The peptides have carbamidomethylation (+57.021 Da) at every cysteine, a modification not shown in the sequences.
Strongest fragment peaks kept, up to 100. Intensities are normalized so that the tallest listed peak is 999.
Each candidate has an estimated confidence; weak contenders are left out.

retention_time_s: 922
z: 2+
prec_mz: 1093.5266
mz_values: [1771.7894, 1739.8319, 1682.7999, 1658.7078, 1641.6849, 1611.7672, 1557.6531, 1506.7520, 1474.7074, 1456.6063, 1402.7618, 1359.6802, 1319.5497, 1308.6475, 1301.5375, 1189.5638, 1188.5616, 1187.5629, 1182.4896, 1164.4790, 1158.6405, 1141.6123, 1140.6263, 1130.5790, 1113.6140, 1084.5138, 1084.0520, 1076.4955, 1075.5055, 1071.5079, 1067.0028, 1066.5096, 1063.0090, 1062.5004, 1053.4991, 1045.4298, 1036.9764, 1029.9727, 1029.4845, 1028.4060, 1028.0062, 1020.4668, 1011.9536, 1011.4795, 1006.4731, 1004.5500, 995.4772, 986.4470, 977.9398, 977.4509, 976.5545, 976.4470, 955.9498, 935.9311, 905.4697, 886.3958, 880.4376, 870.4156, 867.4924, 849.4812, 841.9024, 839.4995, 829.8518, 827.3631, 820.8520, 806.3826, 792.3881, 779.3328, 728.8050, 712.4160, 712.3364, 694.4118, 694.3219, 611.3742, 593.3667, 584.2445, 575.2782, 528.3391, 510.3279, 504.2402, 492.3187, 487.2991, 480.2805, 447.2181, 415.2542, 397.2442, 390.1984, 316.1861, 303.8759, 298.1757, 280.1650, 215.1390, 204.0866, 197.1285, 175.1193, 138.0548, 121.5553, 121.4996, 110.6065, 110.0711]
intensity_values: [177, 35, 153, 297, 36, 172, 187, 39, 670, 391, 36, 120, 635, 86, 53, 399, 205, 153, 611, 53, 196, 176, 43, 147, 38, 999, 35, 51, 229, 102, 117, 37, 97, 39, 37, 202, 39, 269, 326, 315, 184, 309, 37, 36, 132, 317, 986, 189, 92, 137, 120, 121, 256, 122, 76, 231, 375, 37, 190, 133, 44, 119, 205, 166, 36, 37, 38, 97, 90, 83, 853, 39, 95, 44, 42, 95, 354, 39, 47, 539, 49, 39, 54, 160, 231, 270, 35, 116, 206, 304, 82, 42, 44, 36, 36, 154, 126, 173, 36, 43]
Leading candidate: LTTVLTTHHHW[+31.9898]DHAGGNEK - 90%
Modifications: dioxidation on W11; Molecular formula: C94H140N30O31; Theoretical neutral mass: 2185.0301 Da; Mass error: +3.9 ppm; Explained intensity: 67%; Bonds covered: 18 of 18; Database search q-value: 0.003; Source protein: Hydroxyacylglutathione hydrolase, mitochondrial (HAGH, Q16775); Protein positions: 95-113; Taxon: Homo sapiens; Neutral mass: 2185.039 Da
Peak assignments:
- immonium H, 110.0711
- b2-H2O+, 197.1285
- b2+, 215.1390
- b3-H2O+, 298.1757
- b3+, 316.1861
- y3+, 390.1984
- b4-H2O+, 397.2442
- b4+, 415.2542
- y4+, 447.2181
- y5+, 504.2402
- b5-H2O+, 510.3279
- b5+, 528.3391
- y6+, 575.2782
- b6-H2O+, 611.3742
- y7-H2O+, 694.3219
- y7+, 712.3364
- b7-H2O+, 712.4160
- y12++, 728.8050
- y13++, 779.3328
- b13++, 806.3826
- y14-H2O++, 820.8520
- y8+, 827.3631
- y14++, 829.8518
- a8+, 839.4995
- b14++, 841.9024
- b8-H2O+, 849.4812
- b8+, 867.4924
- b15++, 870.4156
- y15++, 886.3958
- y16++, 935.9311
- b17++, 955.9498
- a9+, 976.5545
- y17-H2O++, 977.4509
- y17-NH3++, 977.9398
- y17++, 986.4470
- b9+, 1004.5500
- b18-NH3++, 1011.9536
- b18++, 1020.4668
- y9-NH3+, 1028.4060
- y18++, 1036.9764
- y9+, 1045.4298
- p-H2O++, 1084.5138
- a10+, 1113.6140
- b10+, 1141.6123
- y10-H2O+, 1164.4790
- y10+, 1182.4896
- y11-H2O+, 1301.5375
- y11+, 1319.5497
- b11+, 1359.6802
- y12+, 1456.6063
- b12+, 1474.7074
- y13+, 1557.6531
- b13+, 1611.7672
- y14-NH3+, 1641.6849
- y14+, 1658.7078
- b14+, 1682.7999
- b15+, 1739.8319
- y15+, 1771.7894

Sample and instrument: The sample was sourced from Homo sapiens. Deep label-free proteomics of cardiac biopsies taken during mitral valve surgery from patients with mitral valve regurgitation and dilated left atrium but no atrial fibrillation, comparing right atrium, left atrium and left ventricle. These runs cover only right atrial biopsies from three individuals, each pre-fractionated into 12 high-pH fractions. For digestion, trypsin was used. How were the spectra acquired? On Q Exactive, using HCD.